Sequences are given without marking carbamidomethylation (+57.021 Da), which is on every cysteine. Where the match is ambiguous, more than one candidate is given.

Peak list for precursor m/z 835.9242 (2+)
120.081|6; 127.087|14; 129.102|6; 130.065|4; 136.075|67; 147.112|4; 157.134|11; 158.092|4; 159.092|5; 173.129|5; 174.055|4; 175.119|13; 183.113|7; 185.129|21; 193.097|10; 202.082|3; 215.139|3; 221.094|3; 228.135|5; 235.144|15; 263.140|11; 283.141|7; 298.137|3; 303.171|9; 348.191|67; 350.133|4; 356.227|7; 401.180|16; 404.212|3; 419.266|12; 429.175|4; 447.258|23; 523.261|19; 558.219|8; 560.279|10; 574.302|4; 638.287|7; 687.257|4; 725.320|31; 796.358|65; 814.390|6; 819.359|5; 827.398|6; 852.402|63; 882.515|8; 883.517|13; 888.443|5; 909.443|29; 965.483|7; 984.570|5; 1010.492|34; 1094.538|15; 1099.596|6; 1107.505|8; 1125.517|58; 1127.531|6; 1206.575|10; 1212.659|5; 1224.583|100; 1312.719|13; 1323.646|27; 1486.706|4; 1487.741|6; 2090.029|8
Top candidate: ALYVVDTLASDQGYR [0.99]
Molecular formula: C74H115N19O25; Monoisotopic mass: 1669.8312 Da; Bond coverage: 11 of 14; Order taken from the database: A1-L2, Q12-Y14
Fragment ions: 136.075 -> immonium Y, 157.134 -> a2, 158.092 -> y1-17, 175.119 -> y1, 185.129 -> b2, 193.097 -> internal GY-28, 215.139 -> internal TL, 221.094 -> internal GY, 235.144 -> internal YV-28, 263.140 -> internal YV, 348.191 -> b3, 419.266 -> a4, 447.258 -> b4, 523.261 -> y4, 638.287 -> y5, 725.320 -> y6, 796.358 -> y7, 909.443 -> y8, 1010.492 -> y9, 1107.505 -> y10-18, 1125.517 -> y10, 1206.575 -> y11-18, 1224.583 -> y11, 1323.646 -> y12, 1486.706 -> y13

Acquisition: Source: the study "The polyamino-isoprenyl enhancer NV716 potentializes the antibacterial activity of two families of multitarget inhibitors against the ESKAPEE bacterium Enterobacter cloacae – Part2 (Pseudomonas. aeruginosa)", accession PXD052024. The sample comes from Pseudomonas aeruginosa BWHPSA046. Experimental condition: strain: PAO1; material: total cell lysate; extract: streptavidin enrichment of desthiobiotin-clicked proteins. The peptides come from proteins digested with trypsin. The experiment used Q Exactive Plus as its mass spectrometer. Processing: isotope clusters collapsed and converted to charge 1; other peaks left as measured.